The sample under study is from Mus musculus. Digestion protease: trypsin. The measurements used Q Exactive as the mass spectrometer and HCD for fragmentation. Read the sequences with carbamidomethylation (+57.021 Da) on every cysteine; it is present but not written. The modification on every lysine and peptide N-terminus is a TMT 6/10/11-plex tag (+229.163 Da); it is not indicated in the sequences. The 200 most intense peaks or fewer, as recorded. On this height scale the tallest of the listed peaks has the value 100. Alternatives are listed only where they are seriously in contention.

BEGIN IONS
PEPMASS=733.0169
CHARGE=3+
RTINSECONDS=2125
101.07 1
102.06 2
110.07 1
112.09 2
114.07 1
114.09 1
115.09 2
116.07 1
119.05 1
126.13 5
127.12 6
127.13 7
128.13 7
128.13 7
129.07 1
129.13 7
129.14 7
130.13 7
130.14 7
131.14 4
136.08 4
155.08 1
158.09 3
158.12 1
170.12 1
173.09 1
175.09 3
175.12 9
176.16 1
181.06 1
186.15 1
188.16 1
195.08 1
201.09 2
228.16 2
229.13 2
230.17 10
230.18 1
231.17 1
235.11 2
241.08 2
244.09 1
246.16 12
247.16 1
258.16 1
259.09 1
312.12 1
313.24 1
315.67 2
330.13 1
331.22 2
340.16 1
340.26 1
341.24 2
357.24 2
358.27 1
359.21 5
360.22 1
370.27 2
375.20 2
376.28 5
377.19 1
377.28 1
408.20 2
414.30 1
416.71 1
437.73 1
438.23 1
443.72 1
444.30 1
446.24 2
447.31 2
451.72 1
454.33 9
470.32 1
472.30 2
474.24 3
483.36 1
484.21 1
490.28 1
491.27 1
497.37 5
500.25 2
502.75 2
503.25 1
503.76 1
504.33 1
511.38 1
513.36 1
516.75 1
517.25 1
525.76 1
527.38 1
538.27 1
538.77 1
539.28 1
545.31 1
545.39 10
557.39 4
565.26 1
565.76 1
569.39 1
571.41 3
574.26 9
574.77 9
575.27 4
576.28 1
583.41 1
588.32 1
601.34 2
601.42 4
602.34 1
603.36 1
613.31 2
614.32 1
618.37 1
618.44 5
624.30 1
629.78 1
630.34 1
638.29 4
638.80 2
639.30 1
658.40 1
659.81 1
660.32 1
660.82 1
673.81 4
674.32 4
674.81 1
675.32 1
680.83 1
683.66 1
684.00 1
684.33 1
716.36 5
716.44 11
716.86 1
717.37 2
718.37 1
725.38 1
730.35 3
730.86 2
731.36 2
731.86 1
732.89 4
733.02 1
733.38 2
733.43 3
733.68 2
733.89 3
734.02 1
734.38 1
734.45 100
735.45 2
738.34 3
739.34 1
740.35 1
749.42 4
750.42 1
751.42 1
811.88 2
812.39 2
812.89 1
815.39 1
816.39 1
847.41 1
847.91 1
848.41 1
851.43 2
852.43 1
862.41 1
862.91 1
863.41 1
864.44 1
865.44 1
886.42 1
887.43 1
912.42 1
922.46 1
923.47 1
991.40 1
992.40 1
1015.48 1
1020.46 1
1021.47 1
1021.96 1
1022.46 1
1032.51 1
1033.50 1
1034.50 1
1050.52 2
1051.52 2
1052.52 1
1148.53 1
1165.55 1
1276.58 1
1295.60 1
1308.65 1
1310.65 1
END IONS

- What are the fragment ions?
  {"175.12": "y(1) +R", "246.16": "y(2) +A", "375.20": "y(3) +E", "738.34": "y(6) +YAE", "851.43": "y(7) +L", "922.46": "y(8) +A", "1050.52": "y(9) +Q", "525.76": "y(9)++", "1165.55": "y(10) +D", "862.41": "y(14)++", "575.27": "y(14)+++", "359.21": "b(1) +E", "474.24": "b(2) +D", "630.34": "b(3) +R", "315.67": "b(3)++", "416.71": "b(4)++ +W[Oxidation]", "516.75": "b(6)++ +AE", "574.26": "b(7)++ +D", "638.29": "b(8)++ +Q", "673.81": "b(9)++ +A", "730.35": "b(10)++ +L", "811.88": "b(11)++ +Y", "847.41": "b(12)++ +A", "158.09": "y(1)-NH3", "229.13": "y(2)-NH3", "1033.50": "y(9)-NH3", "1148.53": "y(10)-NH3", "574.77": "y(10)-NH3++", "1276.58": "y(11)-H2O", "674.32": "y(12)-H2O++", "613.31": "b(3)-NH3", "815.39": "b(4)-NH3", "408.20": "b(4)-NH3++", "886.42": "b(5)-NH3", "443.72": "b(5)-NH3++", "1015.48": "b(6)-NH3", "565.26": "b(7)-H2O++", "629.78": "b(8)-NH3++", "331.22": "a(1)", "446.24": "a(2)", "733.02": "p+++", "173.09": "int. AE-CO", "201.09": "int. AE", "235.11": "int. YA", "241.08": "int. EE-H2O", "244.09": "int. DQ", "259.09": "int. EE", "312.12": "int. AEE-H2O", "330.13": "int. AEE", "101.07": "Imm-Q", "102.06": "Imm-E", "112.09": "Imm-R-NH3", "136.08": "Imm-Y", "230.17": "whole tag", "126.13": "tag reporter", "127.12": "tag reporter", "127.13": "tag reporter", "128.13": "tag reporter", "128.13": "tag reporter", "129.13": "tag reporter", "129.14": "tag reporter", "130.13": "tag reporter", "130.14": "tag reporter", "131.14": "tag reporter", "231.17": "whole tag M+1", "247.16": "y(2) M+1", "360.22": "b(1) M+1", "517.25": "b(6)++ M+1", "565.76": "b(7)-H2O++ M+1", "614.32": "b(3)-NH3 M+1", "638.80": "b(8)++ M+1", "639.30": "b(8)++ M+2", "674.81": "y(12)-H2O++ M+1", "675.32": "y(12)-H2O++ M+2", "730.86": "b(10)++ M+1", "731.36": "b(10)++ M+2", "731.86": "b(10)++ M+3", "739.34": "y(6) M+1", "740.35": "y(6) M+2", "812.39": "b(11)++ M+1", "812.89": "b(11)++ M+2", "816.39": "b(4)-NH3 M+1", "847.91": "b(12)++ M+1", "852.43": "y(7) M+1", "862.91": "y(14)++ M+1", "863.41": "y(14)++ M+2", "887.43": "b(5)-NH3 M+1", "923.47": "y(8) M+1", "1034.50": "y(9)-NH3 M+1", "1051.52": "y(9) M+1", "1052.52": "y(9) M+2"}

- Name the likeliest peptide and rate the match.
  1. EDRW[Oxidation]AEDQALYAEEAR - probable